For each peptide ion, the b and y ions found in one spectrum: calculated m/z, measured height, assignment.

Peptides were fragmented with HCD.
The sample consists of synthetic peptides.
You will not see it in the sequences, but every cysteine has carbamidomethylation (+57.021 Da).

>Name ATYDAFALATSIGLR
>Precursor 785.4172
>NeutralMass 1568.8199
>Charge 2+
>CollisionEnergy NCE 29
# m/z;rel. int.;Annotation
173.092;26;b2
175.119;13;y1
288.203;7;y2
336.155;2;b3
345.224;32;y3
451.182;39;b4
458.309;15;y4
522.219;25;b5
545.341;32;y5
646.388;58;y6
669.288;11;b6
717.425;100;y7
740.325;10;b7
830.509;77;y8
853.409;5;b8
901.547;87;y9
924.446;2;b9
1048.615;64;y10
1119.652;22;y11
1234.679;20;y12
1397.742;6;y13
//

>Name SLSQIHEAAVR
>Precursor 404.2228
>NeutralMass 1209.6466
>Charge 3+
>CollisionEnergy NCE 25
# m/z;rel. int.;Annotation
175.119;3;y1
201.123;10;b2
341.685;13;y6 2+
345.224;2;y3
398.227;14;y7 2+
416.262;6;y4
462.257;2;y8 2+
505.773;100;y9 2+
545.304;11;y5
562.315;5;y10 2+
682.363;18;y6
795.447;9;y7
//

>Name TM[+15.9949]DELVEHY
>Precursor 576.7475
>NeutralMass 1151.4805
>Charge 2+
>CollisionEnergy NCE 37
# m/z;rel. int.;Annotation
182.081;4;y1
249.090;32;b2
319.140;100;y2
364.117;13;b3
448.183;29;y3
493.160;6;b4
547.251;17;y4
606.244;2;b5
660.335;10;y5
705.312;2;b6
789.378;5;y6
904.405;13;y7
//